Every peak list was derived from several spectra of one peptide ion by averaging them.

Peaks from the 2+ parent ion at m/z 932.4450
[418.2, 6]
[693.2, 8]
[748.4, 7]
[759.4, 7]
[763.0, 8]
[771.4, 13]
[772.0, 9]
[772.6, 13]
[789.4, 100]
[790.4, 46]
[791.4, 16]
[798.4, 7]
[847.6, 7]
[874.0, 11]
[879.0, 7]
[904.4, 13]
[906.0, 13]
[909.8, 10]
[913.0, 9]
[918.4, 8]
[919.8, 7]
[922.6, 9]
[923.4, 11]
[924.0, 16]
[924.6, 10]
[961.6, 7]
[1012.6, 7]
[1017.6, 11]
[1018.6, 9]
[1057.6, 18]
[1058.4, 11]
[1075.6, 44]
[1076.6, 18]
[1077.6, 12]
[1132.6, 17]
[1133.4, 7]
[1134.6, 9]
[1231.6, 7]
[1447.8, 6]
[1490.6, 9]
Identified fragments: 771.4 = y7-18; 789.4 = y7; 790.4 = y7 isotope; 847.6 = b8; 874.0 = y16-18^2; 904.4 = y8; 923.4 = p-18^2; 1017.6 = y9; 1057.6 = b10-18; 1058.4 = b10-18 isotope; 1075.6 = b10; 1076.6 = b10 isotope; 1132.6 = y10; 1133.4 = y10 isotope; 1231.6 = y11; 1447.8 = y13; 1490.6 = b14
Possible identities: {"VGLM[Oxidation]TDVDLDPGC[Carbamidomethyl]TLNK": 0.90}
Modifications: oxidation on M4 and carbamidomethylation on C13
Formula: C77H130N20O29S2
Calculated monoisotopic mass: 1862.8754 Da
Bonds covered: 7 of 16

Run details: Source species: Danio rerio. Fragmentation = CID. Fragments were measured at unit resolution, so match them within 0.5 m/z.